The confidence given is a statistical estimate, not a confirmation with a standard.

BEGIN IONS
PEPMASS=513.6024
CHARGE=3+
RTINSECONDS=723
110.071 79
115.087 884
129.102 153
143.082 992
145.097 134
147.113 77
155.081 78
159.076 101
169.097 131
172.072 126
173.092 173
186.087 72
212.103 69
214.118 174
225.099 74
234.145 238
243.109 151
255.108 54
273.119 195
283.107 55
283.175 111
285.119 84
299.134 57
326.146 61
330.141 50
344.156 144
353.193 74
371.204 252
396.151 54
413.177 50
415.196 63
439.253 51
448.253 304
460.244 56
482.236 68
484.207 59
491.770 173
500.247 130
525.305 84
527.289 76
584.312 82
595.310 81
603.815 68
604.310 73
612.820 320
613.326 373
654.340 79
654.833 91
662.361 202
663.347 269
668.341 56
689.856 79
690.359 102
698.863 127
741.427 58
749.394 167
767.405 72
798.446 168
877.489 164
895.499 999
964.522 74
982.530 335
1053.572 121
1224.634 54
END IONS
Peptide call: AAATGNASPGKLEHSK
Reliability: 99%
Next best: none found
Modified residues: none; Matched intensity: 89%; Backbone bonds with an ion: 14 of 15; Observed mass: 1537.785 Da
Peak annotations: 147.113 -> y1, 234.145 -> y2, 371.204 -> y3, 500.247 -> y4, 613.326 -> y5, 741.427 -> y6, 798.446 -> y7, 895.499 -> y8, 448.253 -> y8^2+, 982.530 -> y9, 491.770 -> y9^2+, 1053.572 -> y10, 527.289 -> y10^2+, 584.312 -> y11^2+, 1224.634 -> y12, 612.820 -> y12^2+, 663.347 -> y13^2+, 698.863 -> y14^2+, 143.082 -> b2, 214.118 -> b3, 129.102 -> y1-H2O, 353.193 -> y3-H2O, 482.236 -> y4-H2O, 877.489 -> y8-H2O, 439.253 -> y8-H2O^2+, 964.522 -> y9-H2O, 603.815 -> y12-H2O^2+, 604.310 -> y12-NH3^2+, 654.340 -> y13-H2O^2+, 654.833 -> y13-NH3^2+, 689.856 -> y14-H2O^2+, 115.087 -> a2, 145.097 -> int. AT-CO, 155.081 -> int. PG, 159.076 -> int. TG, 172.072 -> int. GN, 173.092 -> int. AT, 186.087 -> int. NA, 225.099 -> int. HS, 243.109 -> int. GNA, 255.108 -> int. TGN-H2O, 273.119 -> int. TGN, 283.175 -> int. PGK, 330.141 -> int. GNAS, 344.156 -> int. ATGN, 525.305 -> int. PGKLE, 662.361 -> int. PGKLEH, 110.071 -> immonium H, 690.359 -> y14-H2O^2+ isotope

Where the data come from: The sample: run type: standard. For these spectra the fragmentation method was HCD. No biological sample was used; the peptides were synthesised.